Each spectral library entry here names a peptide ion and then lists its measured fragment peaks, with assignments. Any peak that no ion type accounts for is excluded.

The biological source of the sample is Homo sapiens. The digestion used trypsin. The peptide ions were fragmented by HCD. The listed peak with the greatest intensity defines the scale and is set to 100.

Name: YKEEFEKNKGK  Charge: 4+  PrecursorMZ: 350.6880
<pre>
mz: 136.08, int: 100 "immonium Y"
mz: 129.10, int: 97 "y1-H2O"
mz: 120.08, int: 50 "immonium F"
mz: 204.13, int: 19 "y2"
mz: 102.06, int: 16 "immonium E"
mz: 147.11, int: 14 "y1"
mz: 130.09, int: 12 "y1-NH3"
mz: 446.27, int: 12 "y4"
mz: 343.20, int: 11 "y6-H2O++"
mz: 425.74, int: 7 "y7++"
mz: 211.11, int: 7 "b3++"
mz: 429.25, int: 5 "y4-NH3"
mz: 332.23, int: 5 "y3"
mz: 574.37, int: 5 "y5"
mz: 186.12, int: 5 "y2-H2O"
mz: 546.27, int: 5 "y9-NH3++"
</pre>
Conf.: 99%